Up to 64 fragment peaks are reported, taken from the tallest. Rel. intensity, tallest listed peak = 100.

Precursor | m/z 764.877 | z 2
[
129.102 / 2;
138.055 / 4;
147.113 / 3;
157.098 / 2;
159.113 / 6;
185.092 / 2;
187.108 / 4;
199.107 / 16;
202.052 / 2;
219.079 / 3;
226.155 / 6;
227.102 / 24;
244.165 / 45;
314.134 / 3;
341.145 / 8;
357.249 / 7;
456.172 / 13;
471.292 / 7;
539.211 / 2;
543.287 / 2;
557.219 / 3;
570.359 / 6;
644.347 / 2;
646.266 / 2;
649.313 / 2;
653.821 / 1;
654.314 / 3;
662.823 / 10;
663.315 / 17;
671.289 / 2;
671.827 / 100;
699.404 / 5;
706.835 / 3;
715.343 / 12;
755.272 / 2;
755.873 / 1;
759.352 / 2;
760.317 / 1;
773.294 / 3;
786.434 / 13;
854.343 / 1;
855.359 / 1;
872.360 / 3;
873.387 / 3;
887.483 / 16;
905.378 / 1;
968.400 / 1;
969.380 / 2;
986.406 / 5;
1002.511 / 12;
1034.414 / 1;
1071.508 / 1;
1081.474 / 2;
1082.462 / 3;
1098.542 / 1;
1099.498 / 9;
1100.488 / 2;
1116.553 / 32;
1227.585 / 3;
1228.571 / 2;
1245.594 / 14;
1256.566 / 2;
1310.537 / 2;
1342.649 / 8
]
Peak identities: 147.113 -> y1+; 244.165 -> y2+; 357.249 -> y3+; 471.292 -> y4+; 570.359 -> y5+; 699.404 -> y6+; 786.434 -> y7+; 887.483 -> y8+; 1002.511 -> y9+; 1116.553 -> y10+; 1245.594 -> y11+; 1342.649 -> y12+; 671.827 -> y12++; 715.343 -> y13++; 187.108 -> b2+; 129.102 -> y1-H2O+; 226.155 -> y2-H2O+; 1098.542 -> y10-H2O+; 1227.585 -> y11-H2O+; 1228.571 -> y11-NH3+; 662.823 -> y12-H2O++; 663.315 -> y12-NH3++; 706.835 -> y13-NH3++; 159.113 -> a2+; 755.873 -> p-H2O++; 157.098 -> internal SP-CO; 185.092 -> internal SP; 199.107 -> internal PE-CO; 227.102 -> internal PE; 314.134 -> internal SPE; 341.145 -> internal PEN; 456.172 -> internal PEND; 557.219 -> internal PENDT
Top hit: VSPENDTSEVNLPK
Confidence: almost certain, 99%
Alternative assignments: nothing close
Calculated mass: 1527.7417 Da
Intensity explained: 85%
Cleavages seen: 13 of 13
Measured neutral mass: 1527.739 Da
Order taken from the database: none

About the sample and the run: Sample details: run type: standard. These are HCD spectra. These are synthetic peptides, not a digest.